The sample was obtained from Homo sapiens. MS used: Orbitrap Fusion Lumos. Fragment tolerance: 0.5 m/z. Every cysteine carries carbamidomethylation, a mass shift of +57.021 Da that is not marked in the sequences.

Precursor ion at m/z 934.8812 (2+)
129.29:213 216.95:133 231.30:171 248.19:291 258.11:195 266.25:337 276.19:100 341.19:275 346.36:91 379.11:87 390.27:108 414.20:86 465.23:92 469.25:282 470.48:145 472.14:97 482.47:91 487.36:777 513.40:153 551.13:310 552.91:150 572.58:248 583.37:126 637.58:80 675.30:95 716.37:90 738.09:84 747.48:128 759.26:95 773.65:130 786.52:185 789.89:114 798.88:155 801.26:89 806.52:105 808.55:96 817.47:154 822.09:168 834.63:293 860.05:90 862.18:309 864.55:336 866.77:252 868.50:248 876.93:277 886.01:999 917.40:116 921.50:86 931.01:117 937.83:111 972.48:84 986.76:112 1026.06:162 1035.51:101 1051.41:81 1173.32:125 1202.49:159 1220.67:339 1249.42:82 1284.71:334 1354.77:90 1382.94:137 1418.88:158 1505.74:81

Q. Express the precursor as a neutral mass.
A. 1867.748 Da. Working: subtract the proton mass 1.00728 from the m/z, then multiply by 2.

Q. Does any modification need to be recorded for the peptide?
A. Yes, this peptide carries phosphorylation on S5.

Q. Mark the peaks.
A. 129.29 is y1-18, 248.19 is b2-18, 266.25 is b2, 276.19 is y2, 390.27 is y3, 465.23 is b4-17, 469.25 is y4-18 or b8-98(2+), 482.47 is b4 or y8(2+), 487.36 is y4, 551.13 is b5-98, 747.48 is y6, 808.55 is b7-98, 817.47 is y7-17 or y14-98(2+), 834.63 is y7, 862.18 is b14(2+), 866.77 is y14(2+), 886.01 is p-98(2+), 1035.51 is b8, 1202.49 is b10-17 or y10-18, 1220.67 is y10, 1284.71 is b11-98, 1418.88 is y12-98, 1505.74 is y13-98

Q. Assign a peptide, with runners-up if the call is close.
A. HKSES[Phospho]PCESPYPNEK
P(correct): 85%
Close rivals: HKSESPCES[Phospho]PYPNEK [10%]

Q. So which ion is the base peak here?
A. Ion: p-98(2+). m/z: 886.01. Corresponds to the whole peptide after loss of phosphoric acid.

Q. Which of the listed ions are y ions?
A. y2, y3, y4, y6, y7, y10 and y14.

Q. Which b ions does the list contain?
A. b2, b8 and b14.

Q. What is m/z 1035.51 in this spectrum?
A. At m/z 1035.51: b8, corresponding to the first 8 residues (HKSESPCE), charge 1+.